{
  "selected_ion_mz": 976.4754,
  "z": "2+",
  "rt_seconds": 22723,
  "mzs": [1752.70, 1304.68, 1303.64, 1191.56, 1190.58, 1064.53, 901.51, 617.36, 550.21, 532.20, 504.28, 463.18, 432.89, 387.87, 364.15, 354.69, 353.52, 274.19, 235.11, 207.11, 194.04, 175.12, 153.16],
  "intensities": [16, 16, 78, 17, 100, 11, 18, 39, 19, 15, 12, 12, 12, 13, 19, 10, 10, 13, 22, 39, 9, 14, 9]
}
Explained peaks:
175.12: y1
207.11: a2
235.11: b2
274.19: y2
364.15: b3
463.18: internal FEAD
504.28: y4
532.20: b5-H2O
550.21: b5
617.36: y5
901.51: y8
1190.58: y10
First choice: SFEADVLC(cam)ENGIITEVR, 99%
PTMs: carbamidomethylation on C8 | Elemental formula: C83H134N22O30S | Theoretical neutral mass: 1950.9357 Da | Matched intensity: 61% | Backbone bonds with an ion: 9 of 16

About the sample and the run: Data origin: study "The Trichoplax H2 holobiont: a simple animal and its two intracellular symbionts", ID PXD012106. The sample was prepared from Trichoplax sp. H2. Sample details: material: whole animals. Protease for the digest: trypsin. The instrument in this experiment was Q Exactive; ions were fragmented by HCD.